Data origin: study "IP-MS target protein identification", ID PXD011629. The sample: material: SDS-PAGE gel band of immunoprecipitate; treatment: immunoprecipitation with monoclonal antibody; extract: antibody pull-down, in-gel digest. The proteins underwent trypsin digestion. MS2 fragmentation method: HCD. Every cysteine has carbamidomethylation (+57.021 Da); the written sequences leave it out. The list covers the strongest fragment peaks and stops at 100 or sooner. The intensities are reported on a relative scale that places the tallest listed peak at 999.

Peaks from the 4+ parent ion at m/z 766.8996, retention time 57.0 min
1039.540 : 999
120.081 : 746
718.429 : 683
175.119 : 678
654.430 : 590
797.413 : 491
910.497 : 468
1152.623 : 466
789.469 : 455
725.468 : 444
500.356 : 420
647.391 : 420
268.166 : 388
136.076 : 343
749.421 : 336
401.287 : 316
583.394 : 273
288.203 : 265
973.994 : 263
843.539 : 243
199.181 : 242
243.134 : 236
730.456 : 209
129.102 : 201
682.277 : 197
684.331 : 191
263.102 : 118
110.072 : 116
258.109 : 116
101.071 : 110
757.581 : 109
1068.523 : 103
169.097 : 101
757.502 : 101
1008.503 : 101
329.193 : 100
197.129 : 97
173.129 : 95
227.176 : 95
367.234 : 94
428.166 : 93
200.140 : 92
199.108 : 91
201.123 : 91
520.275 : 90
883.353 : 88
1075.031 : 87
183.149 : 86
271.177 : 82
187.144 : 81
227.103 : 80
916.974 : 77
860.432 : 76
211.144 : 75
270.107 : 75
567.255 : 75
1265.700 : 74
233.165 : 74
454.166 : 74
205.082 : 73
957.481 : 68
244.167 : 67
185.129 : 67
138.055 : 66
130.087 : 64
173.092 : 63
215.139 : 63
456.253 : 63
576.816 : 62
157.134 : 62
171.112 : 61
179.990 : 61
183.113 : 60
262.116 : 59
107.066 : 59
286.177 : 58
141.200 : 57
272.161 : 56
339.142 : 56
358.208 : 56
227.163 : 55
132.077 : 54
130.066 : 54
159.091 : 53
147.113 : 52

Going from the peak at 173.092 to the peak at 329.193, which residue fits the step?
A residue mass of 156.101, that of arginine (R), matches the observed gap of 156.101.

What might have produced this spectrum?
ATRPEELLELLGGSHDLDSNQAAM[+15.9949]VLIR (confidence 0.99)

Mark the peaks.
101.071,Imm-Q
110.072,Imm-H
171.112,LG internal
173.092,b2
175.119,y1
199.108,PE-CO internal
199.181,LL-CO internal
215.139,EL-CO internal
227.103,PE internal
227.176,LL internal
243.134,EL internal
271.177,y2-NH3
288.203,y2
329.193,b3
339.142,GGSH internal
401.287,y3
500.356,y4
520.275,b9++
576.816,b10++
583.394,y5-CH4SO
647.391,y5
654.430,y6-CH4SO
684.331,b6
718.429,y6
725.468,y7-CH4SO
789.469,y7
797.413,b7
910.497,b8
973.994,b18++
1008.503,b19-H2O++
1039.540,b9
1152.623,b10
1265.700,b11

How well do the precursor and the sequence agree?
We calculate m/z 766.8988, so the error is +1.1 ppm.

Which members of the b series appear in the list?
b2, b3, b6, b7, b8, b9, b10, b11 and b18.

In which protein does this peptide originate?
FAST kinase domain-containing protein 4 (TBRG4, Q969Z0, Homo sapiens), residues 79 to 106.